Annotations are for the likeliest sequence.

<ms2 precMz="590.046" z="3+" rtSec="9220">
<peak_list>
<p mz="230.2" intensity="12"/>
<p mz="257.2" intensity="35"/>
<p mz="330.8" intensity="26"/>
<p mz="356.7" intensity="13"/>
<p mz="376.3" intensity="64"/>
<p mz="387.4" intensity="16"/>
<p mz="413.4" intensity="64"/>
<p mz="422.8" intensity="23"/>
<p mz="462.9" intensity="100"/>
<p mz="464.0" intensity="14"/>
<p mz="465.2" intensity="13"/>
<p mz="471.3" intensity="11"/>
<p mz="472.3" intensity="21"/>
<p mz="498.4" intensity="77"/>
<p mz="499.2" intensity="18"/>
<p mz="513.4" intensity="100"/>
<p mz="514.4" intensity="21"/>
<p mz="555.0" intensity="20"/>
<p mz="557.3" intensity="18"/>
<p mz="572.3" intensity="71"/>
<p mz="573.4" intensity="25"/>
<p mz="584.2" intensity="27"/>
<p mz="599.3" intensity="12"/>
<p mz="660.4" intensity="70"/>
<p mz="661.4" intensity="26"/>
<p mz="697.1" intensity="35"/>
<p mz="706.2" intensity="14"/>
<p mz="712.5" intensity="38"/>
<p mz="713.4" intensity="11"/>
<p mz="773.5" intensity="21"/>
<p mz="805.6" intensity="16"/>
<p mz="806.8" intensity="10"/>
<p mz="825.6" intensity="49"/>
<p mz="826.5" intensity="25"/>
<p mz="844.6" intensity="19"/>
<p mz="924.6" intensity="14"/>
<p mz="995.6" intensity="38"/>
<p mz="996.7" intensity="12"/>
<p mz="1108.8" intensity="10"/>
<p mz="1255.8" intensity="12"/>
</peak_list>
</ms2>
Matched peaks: y2++ at 257.2; y3++ at 330.8; y1 at 376.3; y4++ at 387.4; b6++ at 413.4; y5++ at 422.8; b7++ at 462.9; y11+++ at 471.3; y6++ at 472.3; b8++ at 498.4; y2 at 513.4; b9++ at 555.0; parent-H2O+++ at 584.2; b4 at 599.3; y3 at 660.4; y3 isotope at 661.4; b11++ at 697.1; y11++ at 706.2; b5 at 712.5; b5 isotope at 713.4; y4 at 773.5; b6 at 825.6; b6 isotope at 826.5; y5 at 844.6; b7 at 924.6; b8 at 995.6; b8 isotope at 996.7; b9 at 1108.8; b10 at 1255.8
Proposed peptide: [+229.1629]-QAIGLLVAIFHK[+229.1629] - near certain
Molecular formula: C79[13C]8H144N18[15N]2O18
Matched intensity: 81%
Backbone bonds with an ion: 9 of 11
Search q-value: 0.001
Species: Homo sapiens
Measured neutral mass: 1767.116 Da

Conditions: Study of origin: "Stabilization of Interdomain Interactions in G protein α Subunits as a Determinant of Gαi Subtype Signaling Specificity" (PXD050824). Sample species: Homo sapiens. Proximity-labeling proteomics compared the interaction partners of the closely related G protein subunits Gαi1 and Gαi2 to explain why Gαi1 engages targets such as PDZ-RhoGEF more strongly. Labeled proteins were digested on bead, multiplexed with TMT 11-plex and fractionated, so each run mixes all conditions. Proteins were subjected to digestion with trypsin. Fragmentation by CID; spectra measured on Orbitrap Fusion. MS2 resolution: low (0.5 m/z tolerance).